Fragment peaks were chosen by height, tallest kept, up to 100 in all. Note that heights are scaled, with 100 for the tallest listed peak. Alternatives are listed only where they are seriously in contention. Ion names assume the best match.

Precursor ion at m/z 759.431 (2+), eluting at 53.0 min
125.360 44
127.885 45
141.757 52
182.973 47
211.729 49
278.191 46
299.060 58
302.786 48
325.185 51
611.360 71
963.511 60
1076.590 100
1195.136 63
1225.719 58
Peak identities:
1076.590,y9
611.360,y5
963.511,y8
325.185,b3-H2O
278.191,y2
Candidate sequences:
#1 LTQVLNTHYVAPR[Label:13C(6)], probability 90%
PTMs: a heavy SILAC label on R13
Formula: C62[13C]6H110N20O19
Calculated mass: 1516.8457 Da
Explained intensity: 42%
Bond coverage: 4 of 12
Measured neutral mass: 1516.847 Da
Residues the ladder does not order: L1-V4, N6-H8, Y9-A11, P12-R13

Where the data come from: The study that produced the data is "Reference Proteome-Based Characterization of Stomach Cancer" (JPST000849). Species: Homo sapiens. Proteins were cut into peptides with trypsin. Precursors were fragmented using HCD; instrument: Q Exactive.